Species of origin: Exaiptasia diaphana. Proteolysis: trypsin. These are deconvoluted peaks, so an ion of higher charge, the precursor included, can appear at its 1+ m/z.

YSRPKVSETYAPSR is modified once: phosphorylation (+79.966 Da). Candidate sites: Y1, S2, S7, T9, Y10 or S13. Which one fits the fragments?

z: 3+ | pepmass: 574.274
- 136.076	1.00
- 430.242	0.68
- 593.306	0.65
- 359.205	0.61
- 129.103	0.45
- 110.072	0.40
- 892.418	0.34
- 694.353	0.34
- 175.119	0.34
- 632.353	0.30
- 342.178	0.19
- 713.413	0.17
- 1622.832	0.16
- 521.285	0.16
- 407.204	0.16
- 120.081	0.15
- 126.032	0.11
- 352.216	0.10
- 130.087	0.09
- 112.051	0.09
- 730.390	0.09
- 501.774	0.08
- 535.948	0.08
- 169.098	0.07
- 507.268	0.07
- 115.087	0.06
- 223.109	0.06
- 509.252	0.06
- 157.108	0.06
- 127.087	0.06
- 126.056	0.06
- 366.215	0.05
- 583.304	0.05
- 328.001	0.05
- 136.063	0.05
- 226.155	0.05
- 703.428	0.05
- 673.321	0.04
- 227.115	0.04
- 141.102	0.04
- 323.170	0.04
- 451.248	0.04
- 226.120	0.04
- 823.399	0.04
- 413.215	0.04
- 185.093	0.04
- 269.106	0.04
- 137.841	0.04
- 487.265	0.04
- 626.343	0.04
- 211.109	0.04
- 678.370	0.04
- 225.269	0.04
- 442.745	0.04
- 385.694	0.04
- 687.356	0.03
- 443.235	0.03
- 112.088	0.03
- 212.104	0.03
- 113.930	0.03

The modification is on S7: YSRPKVS[Phospho]ETYAPSR. y6 at 694.353 and y7 at 823.399 can be explained by S7 but not by T9. The site that agrees with y5 at 593.306, y6 at 694.353 and y7 at 823.399 is S7 and not Y10. Compatible with b6²⁺ at 366.215, b3 at 407.204 and b5 at 632.353: S7. Not compatible: S2.

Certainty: high, 99%
Annotated peaks: y1 +R = 175.12, y3 +PS = 359.21, y4 +A = 430.24, y5 +Y = 593.31, y6 +T = 694.35, y7 +E = 823.40, b3 +YSR = 407.20, b5 +PK = 632.35, b6²⁺ +V = 366.22, y1-H2O = 157.11, y3-NH3 = 342.18, y4-NH3 = 413.22, y8-H3PO4 = 892.42, y13-H3PO4²⁺ = 730.39, b6-H2O = 713.41, a2 = 223.11, internal-AP-CO = 141.10, internal-AP = 169.10, internal-PS = 185.09, internal-PK = 226.16, imm. R-NH3 = 112.09, imm. Y = 136.08